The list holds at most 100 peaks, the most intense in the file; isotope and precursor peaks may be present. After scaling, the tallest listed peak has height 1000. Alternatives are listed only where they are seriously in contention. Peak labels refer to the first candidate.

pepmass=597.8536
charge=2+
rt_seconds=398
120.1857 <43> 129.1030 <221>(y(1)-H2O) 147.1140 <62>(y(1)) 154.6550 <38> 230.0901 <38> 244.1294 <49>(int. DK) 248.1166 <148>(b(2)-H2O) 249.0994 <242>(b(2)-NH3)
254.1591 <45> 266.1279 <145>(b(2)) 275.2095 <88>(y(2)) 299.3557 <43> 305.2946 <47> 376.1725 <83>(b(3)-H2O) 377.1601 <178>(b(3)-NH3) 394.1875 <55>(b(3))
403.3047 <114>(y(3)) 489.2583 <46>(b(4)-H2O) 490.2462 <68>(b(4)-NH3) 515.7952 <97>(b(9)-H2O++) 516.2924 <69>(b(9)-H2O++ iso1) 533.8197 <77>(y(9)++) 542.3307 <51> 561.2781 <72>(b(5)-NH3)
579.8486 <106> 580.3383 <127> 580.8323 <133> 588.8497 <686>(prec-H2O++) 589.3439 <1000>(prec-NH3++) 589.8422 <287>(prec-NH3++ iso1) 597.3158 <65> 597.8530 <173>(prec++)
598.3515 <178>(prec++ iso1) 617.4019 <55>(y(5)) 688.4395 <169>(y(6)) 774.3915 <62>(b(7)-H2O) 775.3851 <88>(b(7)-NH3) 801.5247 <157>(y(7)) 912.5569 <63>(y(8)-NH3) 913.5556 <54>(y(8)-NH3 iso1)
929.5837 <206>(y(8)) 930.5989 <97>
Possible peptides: {"QHQIAVDKKK": "firm"}
Modified residues: none | Calculated mass: 1193.6881 Da | Intensity explained: 86% | Source protein: Large ribosomal subunit protein bL9 (rplI, A0A1M6D412) | Residues: 105-114 | Observed mass: 1193.693 Da | Order taken from the database: V6-D7

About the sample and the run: Species of origin: Desulfofundulus sp. TPOSR. Recorded for this sample: strain: TPOSR (DSM 110707); genome: GCF_011393055.1; material: cells; treatment: lactate (20 mM) as electron donor; time: mid-exponential phase. Protease: trypsin. MS instrument: Orbitrap Exploris 480 | fragmentation: HCD.